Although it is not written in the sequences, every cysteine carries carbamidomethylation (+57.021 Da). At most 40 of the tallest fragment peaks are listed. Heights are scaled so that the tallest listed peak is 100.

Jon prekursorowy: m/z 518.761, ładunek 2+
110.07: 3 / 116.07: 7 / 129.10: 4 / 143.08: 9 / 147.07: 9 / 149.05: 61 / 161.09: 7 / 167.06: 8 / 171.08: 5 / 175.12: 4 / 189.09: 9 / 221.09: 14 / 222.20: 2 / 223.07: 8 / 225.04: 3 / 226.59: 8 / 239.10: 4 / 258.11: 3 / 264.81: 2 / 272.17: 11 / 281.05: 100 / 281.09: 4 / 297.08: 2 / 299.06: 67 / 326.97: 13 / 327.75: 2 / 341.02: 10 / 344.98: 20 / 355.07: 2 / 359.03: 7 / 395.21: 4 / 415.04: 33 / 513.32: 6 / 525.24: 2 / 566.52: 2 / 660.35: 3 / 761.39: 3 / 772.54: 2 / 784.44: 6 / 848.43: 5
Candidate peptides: {"STSTM[Oxidation]LQPR": "90%"}
Matched intensity: 12% | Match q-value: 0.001 | Protein's organism: Arabidopsis thaliana | Precursor neutral mass: 1035.507 Da | Cleavage: one end was not made by the enzyme
Fragment annotation: 161.09 = a2, 171.08 = b2-H2O, 175.12 = y1, 189.09 = b2, 258.11 = b3-H2O, 272.17 = y2, 513.32 = y4, 660.35 = y5, 761.39 = y6, 848.43 = y7

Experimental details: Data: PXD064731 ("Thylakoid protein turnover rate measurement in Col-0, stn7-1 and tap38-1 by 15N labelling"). Sample from Arabidopsis thaliana. Thylakoid proteins reduced (TCEP), alkylated (iodoacetamide), trypsin in-solution digest, C18 desalting; nano-LC (Ultimate 3000, PepMap C18) on Orbitrap Exploris 240 with a long acetonitrile gradient; 15N metabolic labelling for turnover. Digestion enzyme: trypsin. Which instrument and fragmentation? Orbitrap Exploris 240 and HCD.